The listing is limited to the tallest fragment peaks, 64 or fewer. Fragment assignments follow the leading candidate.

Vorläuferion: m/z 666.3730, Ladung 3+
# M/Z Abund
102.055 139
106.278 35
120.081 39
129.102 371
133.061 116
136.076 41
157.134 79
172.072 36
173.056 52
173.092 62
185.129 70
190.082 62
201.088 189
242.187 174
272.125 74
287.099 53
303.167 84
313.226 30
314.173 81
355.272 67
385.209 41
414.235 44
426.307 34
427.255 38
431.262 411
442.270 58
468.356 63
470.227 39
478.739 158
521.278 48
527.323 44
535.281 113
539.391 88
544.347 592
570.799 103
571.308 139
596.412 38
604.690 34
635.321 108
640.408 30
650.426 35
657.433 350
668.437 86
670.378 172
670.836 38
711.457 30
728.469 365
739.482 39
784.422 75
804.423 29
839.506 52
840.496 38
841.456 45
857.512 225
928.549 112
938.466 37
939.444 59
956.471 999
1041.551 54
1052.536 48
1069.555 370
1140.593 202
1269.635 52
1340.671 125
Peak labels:
imm E 102.055
y1 133.061
AL-CO internal 157.134
y2-H2O 172.072
y2-NH3 173.056
AE-CO internal 173.092
AL internal 185.129
y2 190.082
AE internal 201.088
LK internal 242.187
AEA internal 272.125
NGD internal 287.099
y3 303.167
b3 313.226
ALE internal 314.173
ILK internal 355.272
LAEA internal 385.209
y4-NH3 414.235
AILK internal 426.307
EAIL internal 427.255
y4 431.262
b4 442.270
ILKL internal 468.356
b9-NH3++ 470.227
b9++ 478.739
y5-NH3 527.323
b10++ 535.281
y5 544.347
b11++ 570.799
b5 571.308
b12++ 635.321
y6-NH3 640.408
y6 657.433
b6 670.378
b13++ 670.836
y7 728.469
b7 784.422
y8-H2O 839.506
y8 857.512
y9 928.549
b9-H2O 938.466
b9-NH3 939.444
b9 956.471
b10-NH3 1052.536
b10 1069.555
b11 1140.593
b12 1269.635
b13 1340.671
Best hit: KALEEVNGDLAEAILKLGN 0.99
Mods: none; Elemental formula: C87H149N23O30; Precursor error: +6.6 ppm; Backbone bonds with an ion: 15 of 18; Residues whose order the peaks leave open: K1-L3, G8-D9

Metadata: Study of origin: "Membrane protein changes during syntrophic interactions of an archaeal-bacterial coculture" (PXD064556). Species listed for the study: Nitratidesulfovibrio vulgaris str. Hildenborough and Methanococcus maripaludis S2. Sample conditions: treatment: monoculture; material: whole cells; medium: CCMA medium, anaerobic, 37 °C; time: stationary phase. Protein cleavage by trypsin. MS2 spectra: HCD, acquired on Orbitrap Exploris 480.